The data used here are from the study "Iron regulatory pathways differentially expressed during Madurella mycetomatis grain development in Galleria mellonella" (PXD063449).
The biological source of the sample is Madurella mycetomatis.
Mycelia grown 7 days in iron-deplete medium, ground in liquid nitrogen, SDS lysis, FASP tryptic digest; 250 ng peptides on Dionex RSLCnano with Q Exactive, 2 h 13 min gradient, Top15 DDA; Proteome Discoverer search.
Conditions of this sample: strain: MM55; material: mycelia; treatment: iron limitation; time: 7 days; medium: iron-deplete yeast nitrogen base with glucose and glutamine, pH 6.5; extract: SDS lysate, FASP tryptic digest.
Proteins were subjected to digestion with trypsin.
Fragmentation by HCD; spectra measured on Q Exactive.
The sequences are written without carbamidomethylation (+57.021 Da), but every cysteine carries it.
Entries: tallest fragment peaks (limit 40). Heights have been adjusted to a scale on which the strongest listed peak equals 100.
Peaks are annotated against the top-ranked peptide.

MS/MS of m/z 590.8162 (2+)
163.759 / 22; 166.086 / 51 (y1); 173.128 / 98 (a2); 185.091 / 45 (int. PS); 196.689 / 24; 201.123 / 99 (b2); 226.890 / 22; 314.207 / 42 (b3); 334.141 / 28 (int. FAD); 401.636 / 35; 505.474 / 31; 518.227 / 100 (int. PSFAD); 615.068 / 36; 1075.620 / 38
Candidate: SIIAPSFADIF
Confidence: uncertain, 60%
Other possibilities: something unlisted - uncertain, 40%
Neutral mass: 1179.618 Da